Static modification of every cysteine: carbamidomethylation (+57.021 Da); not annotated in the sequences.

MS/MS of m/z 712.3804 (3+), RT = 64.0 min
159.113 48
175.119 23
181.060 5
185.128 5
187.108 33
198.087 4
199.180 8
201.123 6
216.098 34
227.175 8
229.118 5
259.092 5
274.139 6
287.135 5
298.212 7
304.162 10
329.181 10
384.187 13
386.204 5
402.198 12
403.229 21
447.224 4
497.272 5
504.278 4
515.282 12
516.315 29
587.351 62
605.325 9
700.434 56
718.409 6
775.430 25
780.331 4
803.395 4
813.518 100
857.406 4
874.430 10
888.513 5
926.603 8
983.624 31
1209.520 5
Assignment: SVSQIFDNNM[Oxidation]GILLAIVER (firm, 99%)
Chemical formula: C93H155N25O30S
Mass error: +4.7 ppm
Share of listed intensity explained: 87%
From protein: Trk system potassium uptake protein TrkA (Cthe_3183, A3DK99)
Observed mass: 2134.119 Da
Peak assignments: [(175.12, "y1"), (304.16, "y2"), (403.23, "y3"), (516.32, "y4"), (587.35, "y5"), (700.43, "y6"), (813.52, "y7"), (926.60, "y8"), (983.62, "y9"), (187.11, "b2"), (274.14, "b3"), (402.20, "b4"), (515.28, "b5"), (1209.52, "b11"), (287.14, "y2-NH3"), (386.20, "y3-NH3"), (384.19, "b4-H2O"), (497.27, "b5-H2O"), (159.11, "a2"), (185.13, "internal LA"), (198.09, "internal SQ-H2O"), (199.18, "internal IL-CO"), (201.12, "internal VE-CO"), (216.10, "internal SQ"), (227.18, "internal IL"), (229.12, "internal VE"), (298.21, "internal LLA"), (329.18, "internal SQI")]

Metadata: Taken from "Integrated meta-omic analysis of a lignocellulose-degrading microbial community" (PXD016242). The sample: organism: SEM1b microbial consortium (Ruminiclostridium thermocellum, Coprothermobacter proteolyticus, Methanothermobacter thermautotrophicus and others); material: cells from culture; medium: spruce cellulose medium; time: 23 h. The digest was prepared with trypsin. Fragment spectra were generated by HCD and measured on Q Exactive.